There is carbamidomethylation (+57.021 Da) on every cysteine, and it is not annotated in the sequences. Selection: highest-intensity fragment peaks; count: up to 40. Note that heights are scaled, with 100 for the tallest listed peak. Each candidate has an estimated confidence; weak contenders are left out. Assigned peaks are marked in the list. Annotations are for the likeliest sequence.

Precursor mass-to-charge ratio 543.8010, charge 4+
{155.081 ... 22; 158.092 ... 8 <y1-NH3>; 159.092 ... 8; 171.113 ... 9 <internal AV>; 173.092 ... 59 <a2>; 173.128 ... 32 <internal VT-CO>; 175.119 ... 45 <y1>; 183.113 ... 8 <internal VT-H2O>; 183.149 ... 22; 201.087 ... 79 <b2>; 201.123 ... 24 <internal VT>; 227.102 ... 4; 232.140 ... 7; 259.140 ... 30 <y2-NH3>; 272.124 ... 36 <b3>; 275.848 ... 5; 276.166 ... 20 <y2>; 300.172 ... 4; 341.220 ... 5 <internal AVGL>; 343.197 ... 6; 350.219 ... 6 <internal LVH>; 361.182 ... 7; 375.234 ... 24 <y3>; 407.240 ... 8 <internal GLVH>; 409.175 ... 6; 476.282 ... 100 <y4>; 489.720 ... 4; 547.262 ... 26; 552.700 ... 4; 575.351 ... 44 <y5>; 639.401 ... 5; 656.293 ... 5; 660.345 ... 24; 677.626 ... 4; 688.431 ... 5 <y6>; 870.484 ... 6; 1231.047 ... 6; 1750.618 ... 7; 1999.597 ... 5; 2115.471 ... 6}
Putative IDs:
* AEAVGLVHLFFQDGLVTVTR (prob. 0.90)
Modifications: none
Molecular formula: C100H158N26O28
Mass error: +0.5 ppm
Cleavages seen: 8 of 19
Neutral mass: 2171.175 Da

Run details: Enzyme used for proteolysis: trypsin. Fragmentation was carried out by HCD, with Q Exactive as the instrument.